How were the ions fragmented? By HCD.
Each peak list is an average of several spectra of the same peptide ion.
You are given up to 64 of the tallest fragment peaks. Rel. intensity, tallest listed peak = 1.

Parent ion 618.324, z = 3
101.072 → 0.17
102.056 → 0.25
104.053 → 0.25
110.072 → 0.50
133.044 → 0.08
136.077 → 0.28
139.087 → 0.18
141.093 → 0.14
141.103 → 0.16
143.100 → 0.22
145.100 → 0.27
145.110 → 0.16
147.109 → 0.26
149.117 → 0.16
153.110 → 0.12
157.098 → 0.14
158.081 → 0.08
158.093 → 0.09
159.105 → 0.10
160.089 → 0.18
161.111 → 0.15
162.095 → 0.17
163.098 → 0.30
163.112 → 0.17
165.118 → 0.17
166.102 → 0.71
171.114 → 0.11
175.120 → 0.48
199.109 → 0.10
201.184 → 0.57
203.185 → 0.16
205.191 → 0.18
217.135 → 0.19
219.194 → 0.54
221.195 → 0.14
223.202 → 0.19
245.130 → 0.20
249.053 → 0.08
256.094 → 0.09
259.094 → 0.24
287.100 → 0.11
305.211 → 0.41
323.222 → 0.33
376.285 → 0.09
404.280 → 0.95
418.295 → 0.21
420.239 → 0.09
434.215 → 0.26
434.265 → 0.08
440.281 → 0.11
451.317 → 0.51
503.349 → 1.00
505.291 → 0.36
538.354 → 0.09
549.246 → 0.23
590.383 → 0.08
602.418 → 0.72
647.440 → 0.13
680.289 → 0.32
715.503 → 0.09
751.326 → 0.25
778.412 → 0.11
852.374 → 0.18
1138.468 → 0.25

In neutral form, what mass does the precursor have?
Neutral mass = 3 × (m/z − 1.00728) = 1851.950 Da.

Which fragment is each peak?
immonium M at 104.053, immonium C(cam) at 133.044, y1-NH3 at 158.093, y1 at 175.120, internal GGGD at 287.100, cleaved tag at 305.211, a1 at 376.285, b1 at 404.280, y3 at 434.215, b2 at 503.349, y4 at 549.246, b3 at 602.418, y5 at 680.289, b4 at 715.503, y6 at 751.326, y7 at 852.374, y11 at 1138.468

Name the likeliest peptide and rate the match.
{"(itraq8)-VVVLGGGDTAMDC(cam)VR": "high, 99%"}

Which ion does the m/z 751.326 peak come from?
It is y6 at m/z 751.326: the last 6 residues (AMDCVR), charge 1+.